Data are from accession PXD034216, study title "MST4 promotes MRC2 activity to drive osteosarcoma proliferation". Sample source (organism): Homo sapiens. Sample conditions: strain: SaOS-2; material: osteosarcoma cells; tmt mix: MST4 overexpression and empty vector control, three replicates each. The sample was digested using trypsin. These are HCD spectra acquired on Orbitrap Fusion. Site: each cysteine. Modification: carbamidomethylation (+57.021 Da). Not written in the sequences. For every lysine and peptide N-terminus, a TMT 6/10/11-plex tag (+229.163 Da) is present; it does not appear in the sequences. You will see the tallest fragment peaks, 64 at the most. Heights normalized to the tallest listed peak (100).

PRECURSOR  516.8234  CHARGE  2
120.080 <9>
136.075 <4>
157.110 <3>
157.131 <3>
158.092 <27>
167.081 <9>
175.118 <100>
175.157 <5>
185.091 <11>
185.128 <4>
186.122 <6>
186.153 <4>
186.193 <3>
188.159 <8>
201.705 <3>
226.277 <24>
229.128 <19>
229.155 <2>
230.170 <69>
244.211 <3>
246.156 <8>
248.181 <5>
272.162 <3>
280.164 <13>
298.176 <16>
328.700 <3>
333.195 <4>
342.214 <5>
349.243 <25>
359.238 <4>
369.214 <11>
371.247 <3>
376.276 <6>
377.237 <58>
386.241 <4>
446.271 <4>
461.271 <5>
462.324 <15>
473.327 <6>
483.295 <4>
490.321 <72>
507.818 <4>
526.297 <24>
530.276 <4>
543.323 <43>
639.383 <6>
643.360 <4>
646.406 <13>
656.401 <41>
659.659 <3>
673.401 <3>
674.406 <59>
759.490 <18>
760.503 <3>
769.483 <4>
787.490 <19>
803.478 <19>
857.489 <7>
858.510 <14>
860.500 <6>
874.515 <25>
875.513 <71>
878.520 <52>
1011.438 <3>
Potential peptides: {"FLPSLAR": "secure"}
Chemical formula: C46[13C]4H82N11[15N]O11 | Precursor error: -0.8 ppm | Bond coverage: 6 of 6 | Neutral mass: 1031.632 Da | Order taken from the database: none
What each peak is: 175.118 -> y1; 246.156 -> y2; 359.238 -> y3; 446.271 -> y4; 543.323 -> y5; 272.162 -> y5^2; 656.401 -> y6; 377.237 -> b1; 490.321 -> b2; 674.406 -> b4; 787.490 -> b5; 158.092 -> y1-17; 229.128 -> y2-17; 342.214 -> y3-17; 526.297 -> y5-17; 639.383 -> y6-17; 769.483 -> b5-18; 349.243 -> a1; 462.324 -> a2; 646.406 -> a4; 759.490 -> a5; 507.818 -> parent-18^2; 167.081 -> int. PS-18; 185.091 -> int. PS; 185.128 -> int. LA; 280.164 -> int. LPS-18; 298.176 -> int. LPS; 369.214 -> int. PSLA; 120.080 -> imm. F; 230.170 -> intact tag